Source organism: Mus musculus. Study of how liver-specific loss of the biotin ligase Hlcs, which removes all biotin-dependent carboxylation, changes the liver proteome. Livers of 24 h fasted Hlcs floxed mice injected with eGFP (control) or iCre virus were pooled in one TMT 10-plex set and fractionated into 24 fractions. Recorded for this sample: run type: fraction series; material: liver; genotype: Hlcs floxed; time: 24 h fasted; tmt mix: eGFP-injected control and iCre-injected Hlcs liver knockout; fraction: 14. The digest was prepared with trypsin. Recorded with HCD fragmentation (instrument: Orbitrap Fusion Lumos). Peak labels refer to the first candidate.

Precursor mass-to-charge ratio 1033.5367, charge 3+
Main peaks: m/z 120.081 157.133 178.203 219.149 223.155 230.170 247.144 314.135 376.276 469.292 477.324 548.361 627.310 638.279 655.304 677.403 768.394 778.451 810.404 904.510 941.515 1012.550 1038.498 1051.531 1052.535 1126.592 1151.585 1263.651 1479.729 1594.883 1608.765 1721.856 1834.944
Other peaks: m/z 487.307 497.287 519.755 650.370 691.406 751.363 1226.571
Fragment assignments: 120.081: imm(F); 219.149: a2; 230.170: cleaved tag; 247.144: b2; 314.135: PES internal; 376.276: y1; 469.292: a4; 477.324: y2; 497.287: b4; 519.755: b9^2; 548.361: y3; 655.304: PESNNL internal; 677.403: y4; 778.451: y5; 941.515: y6; 1012.550: y7; 1038.498: b9; 1126.592: y8; 1151.585: b10; 1263.651: y9; 1479.729: y11; 1608.765: y12; 1721.856: y13; 1834.944: y14
Likeliest peptide: FVIHPESNNLIIIETDHNAYTEATK(+229.16) (prob. 99%)
Modified residues: a TMT 6/10/11-plex tag on K25
Formula: C136[13C]4H217N34[15N]O44
Precursor mass error: -1.3 ppm
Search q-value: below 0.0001
Protein match: Splicing factor 3B subunit 3 (Sf3b3, Q921M3)
Position in protein: 788-812
Organism: Mus musculus
Order taken from the database: F1-V2, I3-H4, P5-N9, T15-D16